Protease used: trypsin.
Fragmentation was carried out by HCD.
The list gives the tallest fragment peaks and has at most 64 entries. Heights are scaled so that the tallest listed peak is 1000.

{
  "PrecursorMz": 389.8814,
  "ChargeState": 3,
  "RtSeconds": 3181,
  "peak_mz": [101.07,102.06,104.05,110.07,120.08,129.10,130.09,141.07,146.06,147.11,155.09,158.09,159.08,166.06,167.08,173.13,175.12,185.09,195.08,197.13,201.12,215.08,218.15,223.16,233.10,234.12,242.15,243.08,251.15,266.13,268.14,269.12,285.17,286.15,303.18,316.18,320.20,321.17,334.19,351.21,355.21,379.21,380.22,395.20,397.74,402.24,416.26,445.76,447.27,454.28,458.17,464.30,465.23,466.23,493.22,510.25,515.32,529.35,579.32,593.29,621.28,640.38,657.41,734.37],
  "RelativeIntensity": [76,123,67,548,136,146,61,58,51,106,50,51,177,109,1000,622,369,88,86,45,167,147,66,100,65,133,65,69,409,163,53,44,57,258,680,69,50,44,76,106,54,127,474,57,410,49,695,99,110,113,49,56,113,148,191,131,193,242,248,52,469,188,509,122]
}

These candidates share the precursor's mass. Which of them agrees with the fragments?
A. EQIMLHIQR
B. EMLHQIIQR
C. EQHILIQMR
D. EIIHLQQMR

Pick B, EMLHQIIQR.

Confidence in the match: almost certain, 99%
Identified fragments:
416.26,y3
303.18,y2
110.07,H immonium
657.41,y5
621.28,b5-H2O
397.74,y6^2+
251.15,int. LH
175.12,y1
286.15,y2-NH3
529.35,y4
493.22,b4-H2O
640.38,y5-NH3
266.13,int. HQ
510.25,int. MLHQ
379.21,int. LHQ
102.06,a1
734.37,b6-H2O
454.28,y7^2+
223.16,int. LH-CO
445.76,y7-NH3^2+
101.07,Q immonium
243.08,b2-H2O
104.05,M immonium
233.10,a2
242.15,int. QI
285.17,y2-H2O
158.09,y1-NH3